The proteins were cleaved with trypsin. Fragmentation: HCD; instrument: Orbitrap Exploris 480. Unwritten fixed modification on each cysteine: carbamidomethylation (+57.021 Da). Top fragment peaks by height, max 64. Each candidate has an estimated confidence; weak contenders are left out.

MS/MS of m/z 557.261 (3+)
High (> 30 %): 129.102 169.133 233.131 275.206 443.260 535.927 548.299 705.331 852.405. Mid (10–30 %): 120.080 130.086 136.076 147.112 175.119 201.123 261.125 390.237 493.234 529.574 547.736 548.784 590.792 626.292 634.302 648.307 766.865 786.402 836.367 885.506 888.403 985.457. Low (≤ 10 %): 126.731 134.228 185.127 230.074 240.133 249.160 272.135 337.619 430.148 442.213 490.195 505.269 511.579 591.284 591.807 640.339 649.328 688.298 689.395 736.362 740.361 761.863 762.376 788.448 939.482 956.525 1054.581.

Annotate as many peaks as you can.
[(120.08, "Imm-F"), (129.10, "y1-H2O"), (130.09, "y1-NH3"), (147.11, "y1"), (233.13, "a2"), (261.13, "b2"), (275.21, "y2"), (390.24, "y3"), (490.20, "b4"), (535.93, "p-CH4SO³⁺"), (590.79, "y10²⁺"), (634.30, "y5"), (648.31, "y11²⁺"), (705.33, "y6"), (761.86, "y13²⁺"), (852.41, "y7")]

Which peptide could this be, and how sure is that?
M(ox)INDAEKFAEDDKK
Probability correct: 0.99